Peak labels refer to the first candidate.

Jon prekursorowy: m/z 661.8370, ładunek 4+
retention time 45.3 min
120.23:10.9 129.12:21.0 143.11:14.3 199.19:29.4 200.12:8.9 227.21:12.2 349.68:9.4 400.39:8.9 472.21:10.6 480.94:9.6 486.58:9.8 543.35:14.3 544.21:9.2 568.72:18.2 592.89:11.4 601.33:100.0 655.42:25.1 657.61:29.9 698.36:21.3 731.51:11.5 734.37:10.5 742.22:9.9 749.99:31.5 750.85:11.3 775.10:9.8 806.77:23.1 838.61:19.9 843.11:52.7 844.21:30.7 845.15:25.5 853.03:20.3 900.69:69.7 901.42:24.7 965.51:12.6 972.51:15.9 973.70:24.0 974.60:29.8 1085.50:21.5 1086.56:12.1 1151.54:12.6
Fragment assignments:
m/z 972.51: y7
m/z 1085.50: y8
m/z 592.89: y9²⁺
m/z 749.99: y12²⁺
m/z 843.11: y14²⁺
m/z 900.69: y15²⁺
m/z 806.77: y21³⁺
m/z 227.21: b2
m/z 698.36: b7
m/z 349.68: b7²⁺
m/z 480.94: b9²⁺
m/z 129.12: y1-H2O
m/z 199.19: a2
m/z 543.35: y8²⁺ or y13³⁺
m/z 973.70: b18-H2O²⁺ or y16²⁺
m/z 657.61: precursor-H2O⁴⁺
m/z 120.23: imm(F)
m/z 1086.56: y8 M+1
Putative IDs:
  ILKGQGTFDGEENAVLYQNYKEK (probable)
Bonds covered: 8 of 22
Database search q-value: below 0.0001
Source protein: Rho guanine nucleotide exchange factor 26 (Arhgef26, D3YYY8)
Location: 362-384
Taxon: Mus musculus
Precursor neutral mass: 2643.319 Da
Residues whose order the peaks leave open: K3-T7, G10-E11, E12-A14, Y17-K23

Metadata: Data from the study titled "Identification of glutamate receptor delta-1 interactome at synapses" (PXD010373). The origin of the sample is Mus musculus. Recorded for this sample: strain: Swiss; material: brain synaptic membrane fraction; time: postnatal day 15; extract: immunoprecipitation, on-bead tryptic digest. Protease for the digest: trypsin. Spectra were recorded on Orbitrap Fusion Lumos using HCD fragmentation. MS2 resolution: low (0.5 m/z tolerance).